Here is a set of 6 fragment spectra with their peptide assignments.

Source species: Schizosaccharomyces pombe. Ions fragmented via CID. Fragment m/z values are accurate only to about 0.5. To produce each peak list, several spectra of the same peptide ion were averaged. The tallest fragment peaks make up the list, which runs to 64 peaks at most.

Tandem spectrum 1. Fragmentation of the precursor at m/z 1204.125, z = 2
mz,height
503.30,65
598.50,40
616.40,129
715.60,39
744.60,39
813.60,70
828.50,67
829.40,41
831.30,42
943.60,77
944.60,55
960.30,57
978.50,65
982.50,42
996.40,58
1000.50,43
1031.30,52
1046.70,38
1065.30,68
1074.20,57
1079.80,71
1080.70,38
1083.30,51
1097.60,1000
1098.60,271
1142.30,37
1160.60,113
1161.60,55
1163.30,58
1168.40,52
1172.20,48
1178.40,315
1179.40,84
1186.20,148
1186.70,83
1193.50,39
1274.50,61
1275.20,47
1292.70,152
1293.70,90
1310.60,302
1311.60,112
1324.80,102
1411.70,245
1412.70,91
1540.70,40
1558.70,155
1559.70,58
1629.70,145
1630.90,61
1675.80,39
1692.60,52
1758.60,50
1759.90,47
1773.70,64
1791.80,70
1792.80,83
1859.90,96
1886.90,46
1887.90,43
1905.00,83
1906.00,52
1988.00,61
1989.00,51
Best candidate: IFSSITEAM[+15.9949]SLNPGDLVLTGTPK (prob. 99%)
Formula: C106H175N25O36S
Monoisotopic mass: 2406.2352 Da
Fragment annotation: {"503.30": "y5", "616.40": "y6", "715.60": "y7", "828.50": "y8", "829.40": "y8 M+1", "831.30": "b8-H2O", "943.60": "y9", "944.60": "y9 M+1", "978.50": "b9-H2O", "982.50": "y10-H2O", "996.40": "b9", "1000.50": "y10", "1074.20": "y21(2+)", "1083.30": "b10", "1097.60": "y11", "1098.60": "y11 M+1", "1178.40": "b11-H2O", "1179.40": "b11-H2O M+1", "1193.50": "y12-H2O", "1292.70": "b12-H2O", "1293.70": "b12-H2O M+1", "1310.60": "b12", "1311.60": "b12 M+1", "1324.80": "y13", "1411.70": "y14", "1412.70": "y14 M+1", "1540.70": "y15-H2O", "1558.70": "y15", "1559.70": "y15 M+1", "1629.70": "y16", "1675.80": "b16-NH3", "1692.60": "b16", "1773.70": "b17-H2O", "1791.80": "b17", "1792.80": "b17 M+1", "1859.90": "y18", "1886.90": "b18-H2O", "1905.00": "b18", "1906.00": "b18 M+1", "1988.00": "b19-H2O"}

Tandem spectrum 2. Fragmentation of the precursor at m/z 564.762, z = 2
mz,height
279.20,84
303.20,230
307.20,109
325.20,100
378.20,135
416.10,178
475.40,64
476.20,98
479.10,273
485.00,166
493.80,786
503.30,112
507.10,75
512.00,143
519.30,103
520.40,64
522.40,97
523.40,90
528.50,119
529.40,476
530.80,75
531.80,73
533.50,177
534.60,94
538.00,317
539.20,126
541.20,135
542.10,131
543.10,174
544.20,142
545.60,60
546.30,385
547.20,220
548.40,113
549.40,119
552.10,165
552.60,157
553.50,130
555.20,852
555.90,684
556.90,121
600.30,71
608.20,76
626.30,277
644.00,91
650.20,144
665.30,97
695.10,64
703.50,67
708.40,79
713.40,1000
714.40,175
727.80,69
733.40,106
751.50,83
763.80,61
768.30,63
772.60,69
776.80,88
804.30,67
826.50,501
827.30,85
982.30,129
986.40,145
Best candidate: AAC[+57.0215]ISFTAC[+57.0215]K (prob. 99%)
Formula: C47H77N13O15S2
Monoisotopic mass: 1127.5104 Da
Fragment annotation: {"303.20": "b3", "307.20": "y2", "378.20": "y3", "416.10": "b4", "479.10": "y4", "493.80": "y8(2+)", "503.30": "b5", "529.40": "y9(2+)", "555.90": "prec-H2O(2+)", "608.20": "y5-H2O", "626.30": "y5", "650.20": "b6", "713.40": "y6", "714.40": "y6 M+1", "733.40": "b7-H2O", "751.50": "b7", "804.30": "b8-H2O", "826.50": "y7", "982.30": "b9", "986.40": "y8"}

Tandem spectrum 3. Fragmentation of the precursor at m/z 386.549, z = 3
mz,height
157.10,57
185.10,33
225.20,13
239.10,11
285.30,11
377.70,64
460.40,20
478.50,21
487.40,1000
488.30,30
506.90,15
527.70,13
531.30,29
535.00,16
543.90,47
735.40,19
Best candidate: AITHFQEALK (prob. 99%)
Formula: C53H84N14O15
Monoisotopic mass: 1156.6241 Da
Fragment annotation: {"157.10": "a2", "185.10": "b2", "460.40": "y4", "478.50": "y8-H2O(2+)", "487.40": "y8(2+)", "543.90": "y9(2+)", "735.40": "y6"}

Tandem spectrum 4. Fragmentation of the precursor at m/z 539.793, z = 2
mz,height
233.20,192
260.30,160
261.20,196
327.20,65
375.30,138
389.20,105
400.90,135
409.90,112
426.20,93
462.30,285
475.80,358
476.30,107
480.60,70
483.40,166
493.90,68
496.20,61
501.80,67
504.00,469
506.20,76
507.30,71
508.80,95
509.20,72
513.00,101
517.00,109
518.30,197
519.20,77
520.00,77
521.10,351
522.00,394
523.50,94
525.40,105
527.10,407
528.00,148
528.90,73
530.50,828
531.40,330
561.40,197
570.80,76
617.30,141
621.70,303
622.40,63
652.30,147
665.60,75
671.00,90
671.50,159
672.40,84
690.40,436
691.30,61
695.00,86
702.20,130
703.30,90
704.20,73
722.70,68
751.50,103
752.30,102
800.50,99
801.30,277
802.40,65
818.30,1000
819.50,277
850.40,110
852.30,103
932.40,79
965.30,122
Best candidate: IFQEVSDLK (prob. 99%)
Formula: C49H79N11O16
Monoisotopic mass: 1077.5706 Da
Fragment annotation: {"233.20": "a2", "260.30": "y2", "261.20": "b2", "375.30": "y3", "389.20": "b3", "409.90": "y7(2+)", "462.30": "y4", "483.40": "y8(2+)", "518.30": "b4", "519.20": "b4 M+1", "530.50": "prec-H2O(2+)", "561.40": "y5", "617.30": "b5", "690.40": "y6", "691.30": "y6 M+1", "800.50": "y7-H2O", "818.30": "y7", "932.40": "b8"}

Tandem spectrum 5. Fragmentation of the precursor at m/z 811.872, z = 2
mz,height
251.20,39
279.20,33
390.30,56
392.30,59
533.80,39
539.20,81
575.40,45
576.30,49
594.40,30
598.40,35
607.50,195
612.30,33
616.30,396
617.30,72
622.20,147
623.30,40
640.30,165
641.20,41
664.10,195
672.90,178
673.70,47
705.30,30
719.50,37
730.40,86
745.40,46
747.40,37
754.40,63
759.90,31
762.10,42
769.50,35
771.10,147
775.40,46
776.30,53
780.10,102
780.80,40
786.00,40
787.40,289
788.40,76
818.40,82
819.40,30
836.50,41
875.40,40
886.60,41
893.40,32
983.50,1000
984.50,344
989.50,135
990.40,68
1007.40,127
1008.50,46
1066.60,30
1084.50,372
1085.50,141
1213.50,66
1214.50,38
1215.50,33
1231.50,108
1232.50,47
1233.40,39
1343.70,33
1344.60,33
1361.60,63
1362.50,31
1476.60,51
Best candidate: DYLM[+15.9949]TPVGNPEGADK (prob. 99%)
Formula: C69H107N17O26S
Monoisotopic mass: 1621.7294 Da
Fragment annotation: {"251.20": "a2", "279.20": "b2", "390.30": "y4", "392.30": "b3", "539.20": "b4", "607.50": "y12-H2O(2+)", "612.30": "a5", "616.30": "y6", "617.30": "y6 M+1", "622.20": "b5-H2O", "623.30": "b5-H2O M+1", "640.30": "b5", "641.20": "b5 M+1", "664.10": "y13-H2O(2+)", "672.90": "y13(2+)", "730.40": "y7", "754.40": "y14(2+)", "787.40": "y8", "788.40": "y8 M+1", "818.40": "b7-H2O", "836.50": "b7", "875.40": "b8-H2O", "893.40": "b8", "983.50": "y10", "984.50": "y10 M+1", "989.50": "b9-H2O", "1007.40": "b9", "1008.50": "b9 M+1", "1066.60": "y11-H2O", "1084.50": "y11", "1085.50": "y11 M+1", "1213.50": "y12-H2O", "1231.50": "y12", "1232.50": "y12 M+1", "1343.70": "b13-H2O", "1361.60": "b13", "1362.50": "b13 M+1", "1476.60": "b14"}

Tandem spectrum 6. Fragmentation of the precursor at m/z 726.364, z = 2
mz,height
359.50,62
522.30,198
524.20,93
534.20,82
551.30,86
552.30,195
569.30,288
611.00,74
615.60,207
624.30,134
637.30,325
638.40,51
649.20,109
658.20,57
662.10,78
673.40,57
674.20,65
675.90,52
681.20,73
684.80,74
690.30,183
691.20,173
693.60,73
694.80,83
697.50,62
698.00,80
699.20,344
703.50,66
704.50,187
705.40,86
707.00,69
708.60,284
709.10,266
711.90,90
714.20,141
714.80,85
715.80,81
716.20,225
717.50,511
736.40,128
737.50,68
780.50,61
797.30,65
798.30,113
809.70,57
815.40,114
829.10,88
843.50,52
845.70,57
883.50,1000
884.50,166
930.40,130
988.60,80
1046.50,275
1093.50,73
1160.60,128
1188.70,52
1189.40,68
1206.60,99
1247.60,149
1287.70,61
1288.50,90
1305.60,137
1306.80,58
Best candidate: GFSNYFVDYIVK (prob. 99%)
Formula: C71H98N14O19
Monoisotopic mass: 1450.7133 Da
Fragment annotation: {"522.30": "y4", "551.30": "b5-H2O", "552.30": "b5-NH3", "569.30": "b5", "624.30": "y10(2+)", "637.30": "y5", "638.40": "y5 M+1", "698.00": "y11(2+)", "699.20": "b6-NH3", "716.20": "b6", "717.50": "prec-H2O(2+)", "736.40": "y6", "737.50": "y6 M+1", "797.30": "b7-H2O", "798.30": "b7-NH3", "815.40": "b7", "883.50": "y7", "884.50": "y7 M+1", "930.40": "b8", "1046.50": "y8", "1093.50": "b9", "1160.60": "y9", "1206.60": "b10", "1247.60": "y10", "1287.70": "b11-H2O", "1288.50": "b11-NH3", "1305.60": "b11"}